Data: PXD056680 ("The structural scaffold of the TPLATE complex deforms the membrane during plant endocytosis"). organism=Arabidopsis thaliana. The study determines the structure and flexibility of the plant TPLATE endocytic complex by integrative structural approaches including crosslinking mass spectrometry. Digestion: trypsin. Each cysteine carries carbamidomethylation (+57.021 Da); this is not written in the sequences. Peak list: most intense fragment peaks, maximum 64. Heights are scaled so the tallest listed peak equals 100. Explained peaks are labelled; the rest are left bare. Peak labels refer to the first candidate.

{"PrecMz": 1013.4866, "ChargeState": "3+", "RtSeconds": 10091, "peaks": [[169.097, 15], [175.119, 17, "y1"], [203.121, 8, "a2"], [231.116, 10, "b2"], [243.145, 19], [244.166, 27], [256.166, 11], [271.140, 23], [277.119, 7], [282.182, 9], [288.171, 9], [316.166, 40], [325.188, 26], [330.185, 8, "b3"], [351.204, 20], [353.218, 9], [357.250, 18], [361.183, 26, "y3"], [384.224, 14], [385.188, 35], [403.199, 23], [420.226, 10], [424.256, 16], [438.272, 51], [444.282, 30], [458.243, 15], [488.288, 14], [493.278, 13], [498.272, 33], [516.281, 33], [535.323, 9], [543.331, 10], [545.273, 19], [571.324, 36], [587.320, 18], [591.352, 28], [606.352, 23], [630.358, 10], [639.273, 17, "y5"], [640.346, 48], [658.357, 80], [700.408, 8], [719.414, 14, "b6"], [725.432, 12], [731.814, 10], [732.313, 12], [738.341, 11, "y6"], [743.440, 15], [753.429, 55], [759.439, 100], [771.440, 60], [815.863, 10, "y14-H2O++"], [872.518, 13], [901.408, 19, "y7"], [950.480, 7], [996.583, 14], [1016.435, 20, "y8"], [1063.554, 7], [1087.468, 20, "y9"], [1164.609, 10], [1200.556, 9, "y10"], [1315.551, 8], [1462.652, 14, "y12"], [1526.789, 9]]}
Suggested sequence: MVVYLLLDDAEQSVFDLADYVYDGER, probability 90%
Molecular formula: C137H204N30O46S; Matched intensity: 15%; Bond coverage: 12 of 25; Measured neutral mass: 3037.438 Da